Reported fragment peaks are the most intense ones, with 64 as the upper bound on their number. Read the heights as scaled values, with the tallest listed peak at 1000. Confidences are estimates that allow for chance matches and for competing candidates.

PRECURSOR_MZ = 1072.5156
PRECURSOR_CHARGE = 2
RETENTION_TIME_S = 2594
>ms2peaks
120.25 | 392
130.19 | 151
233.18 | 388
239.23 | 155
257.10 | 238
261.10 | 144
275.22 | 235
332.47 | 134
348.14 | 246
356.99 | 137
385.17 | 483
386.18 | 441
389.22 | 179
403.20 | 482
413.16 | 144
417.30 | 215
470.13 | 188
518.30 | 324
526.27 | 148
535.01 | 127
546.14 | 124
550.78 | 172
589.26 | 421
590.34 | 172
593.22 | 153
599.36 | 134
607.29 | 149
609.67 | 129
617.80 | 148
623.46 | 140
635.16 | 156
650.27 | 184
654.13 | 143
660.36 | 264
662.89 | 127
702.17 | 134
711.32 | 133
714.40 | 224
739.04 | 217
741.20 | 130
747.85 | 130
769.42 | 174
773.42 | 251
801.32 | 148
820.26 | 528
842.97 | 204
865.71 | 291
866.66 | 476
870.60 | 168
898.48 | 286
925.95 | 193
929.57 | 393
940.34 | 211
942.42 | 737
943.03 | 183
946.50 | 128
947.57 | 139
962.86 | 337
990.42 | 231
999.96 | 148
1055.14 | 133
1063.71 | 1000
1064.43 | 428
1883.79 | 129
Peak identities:
ion	m/z
y1-NH3	130.19
a2	233.18
y2-H2O	257.10
b2	261.10
y2	275.22
b3	348.14
y3-H2O	385.17
y3	403.20
b4-H2O	417.30
y4	518.30
y5	589.26
y5 13C	590.34
b6	607.29
y6	660.36
y13^2 or b14-H2O^2	769.42
y7	773.42
y14^2	820.26
y8	929.57
y17^2	942.42
precursor-H2O^2	1063.71
precursor-NH3^2	1064.43
y17	1883.79
ID: FLSSATSYDQDRLAADQQK (99%)
Molecular formula: C91H142N26O34
Theoretical neutral mass: 2143.0182 Da
Backbone bonds with an ion: 11 of 18
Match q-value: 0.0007
Precursor neutral mass: 2143.017 Da
Order taken from the database: F1-L2, S4-A5, S7-D11, Q18-K19

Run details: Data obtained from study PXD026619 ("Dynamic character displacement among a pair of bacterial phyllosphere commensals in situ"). Organisms in this study: Rhizobium sp. Leaf68 and Sphingomonas sp. Leaf257. Enzyme used for proteolysis: trypsin. Instrument: Orbitrap Fusion; fragmentation: HCD. Fragment tolerance: 0.5 m/z.